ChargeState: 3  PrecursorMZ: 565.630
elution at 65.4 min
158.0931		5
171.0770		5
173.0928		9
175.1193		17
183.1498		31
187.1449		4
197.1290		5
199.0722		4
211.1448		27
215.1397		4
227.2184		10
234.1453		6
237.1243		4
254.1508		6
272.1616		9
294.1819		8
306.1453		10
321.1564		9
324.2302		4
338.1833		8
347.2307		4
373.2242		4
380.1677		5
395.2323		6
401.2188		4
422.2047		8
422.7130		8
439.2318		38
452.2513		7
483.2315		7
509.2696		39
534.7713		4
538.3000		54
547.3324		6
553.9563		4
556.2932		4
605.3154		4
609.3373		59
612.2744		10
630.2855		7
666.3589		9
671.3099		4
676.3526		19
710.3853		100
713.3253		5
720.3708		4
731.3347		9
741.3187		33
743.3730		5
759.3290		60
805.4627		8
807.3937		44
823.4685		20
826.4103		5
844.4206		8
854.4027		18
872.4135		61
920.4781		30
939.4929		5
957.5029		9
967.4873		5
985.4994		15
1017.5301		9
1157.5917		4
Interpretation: ESQREELLTAVTYR
Certainty: confident, 99%
Modifications: none
Formula: C72H119N21O26
Matched intensity: 65%
Cleavages seen: 9 of 13
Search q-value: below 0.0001
Species: Danio rerio
Precursor neutral mass: 1693.868 Da
Annotation: y6 at 710.3853; b7 at 872.4135; b6 at 759.3290; y5 at 609.3373; y4 at 538.3000; y3 at 439.2318; b6-H2O at 741.3187; y7 at 823.4685; b7-H2O at 854.4027; y1 at 175.1193; b8 at 985.4994; b5-H2O at 612.2744; int(TAV) at 272.1616; y2-NH3 at 321.1564; a8 at 957.5029; a6 at 731.3347; int(TA) at 173.0928; y7-H2O at 805.4627; y3-NH3 at 422.2047; a7 at 844.4206; y2 at 338.1833; b4-H2O at 483.2315; b5 at 630.2855; int(TAV-H2O) at 254.1508; y1-NH3 at 158.0931; int(LT-H2O) at 197.1290; b6++ at 380.1677; b8-H2O at 967.4873; int(LT) at 215.1397; b9-H2O++ at 534.7713; b2-H2O at 199.0722; int(LT-CO) at 187.1449; b10 at 1157.5917

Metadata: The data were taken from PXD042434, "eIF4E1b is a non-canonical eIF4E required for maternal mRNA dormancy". Organism(s): Danio rerio. Digestion enzyme: trypsin. Peptides were fragmented with HCD.